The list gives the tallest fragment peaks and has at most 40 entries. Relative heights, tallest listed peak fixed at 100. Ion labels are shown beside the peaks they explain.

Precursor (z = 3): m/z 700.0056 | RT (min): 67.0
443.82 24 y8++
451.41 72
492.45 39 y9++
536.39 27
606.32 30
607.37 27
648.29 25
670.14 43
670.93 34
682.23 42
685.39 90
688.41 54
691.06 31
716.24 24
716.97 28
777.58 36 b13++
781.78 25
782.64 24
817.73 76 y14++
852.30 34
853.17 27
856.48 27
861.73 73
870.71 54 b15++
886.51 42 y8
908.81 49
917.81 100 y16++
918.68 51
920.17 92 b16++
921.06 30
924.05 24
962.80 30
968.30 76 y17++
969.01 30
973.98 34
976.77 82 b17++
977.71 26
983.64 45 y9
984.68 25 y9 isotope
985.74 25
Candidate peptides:
- YTLSPWDITPPEDSVVLK and a calcium ion in place of two protons (+37.947 Da), position not fixed by the fragments (0.40)
Neutral mass: 2096.995 Da

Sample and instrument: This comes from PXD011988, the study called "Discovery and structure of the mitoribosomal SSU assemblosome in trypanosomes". The sample comes from Trypanosoma brucei brucei TREU927. Sample details: strain: TREU927; material: affinity-purified mitoribosomal small subunit assembly intermediate. The digest was prepared with trypsin. MS/MS acquired on LTQ Orbitrap Elite. The fragment scans are low resolution (about ±0.5 m/z).